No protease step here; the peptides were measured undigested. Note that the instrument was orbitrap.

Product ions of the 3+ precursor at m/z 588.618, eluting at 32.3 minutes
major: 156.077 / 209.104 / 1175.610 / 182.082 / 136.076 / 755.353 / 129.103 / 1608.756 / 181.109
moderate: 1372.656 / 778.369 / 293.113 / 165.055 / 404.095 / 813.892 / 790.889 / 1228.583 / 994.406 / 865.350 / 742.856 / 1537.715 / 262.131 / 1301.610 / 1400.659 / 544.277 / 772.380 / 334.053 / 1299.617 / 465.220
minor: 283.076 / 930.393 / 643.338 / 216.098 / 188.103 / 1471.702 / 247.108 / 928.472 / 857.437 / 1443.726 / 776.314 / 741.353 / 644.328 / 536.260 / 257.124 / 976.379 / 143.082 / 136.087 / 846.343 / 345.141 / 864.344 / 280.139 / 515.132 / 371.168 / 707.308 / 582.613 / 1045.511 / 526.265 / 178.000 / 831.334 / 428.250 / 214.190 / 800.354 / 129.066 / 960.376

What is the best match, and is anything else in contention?
HAAGQAGNEAGRFGQGVH [99%]

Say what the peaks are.
ion	m/z
internal AG	129.066
internal AA	143.082
y1+	156.077
a2+	181.109
b2+	209.104
internal AGQ	257.124
b3-H2O+	262.131
b3+	280.139
internal QAGN	371.168
b5+	465.220
b6+	536.260
p-H2O+++	582.613
y6+	644.328
b8+	707.308
y15++	742.856
b16++	755.353
y16++	778.369
y17++	813.892
y8+	857.437
y9+	928.472
y12+	1228.583
y13+	1299.617
y16-H2O+	1537.715
b17+	1608.756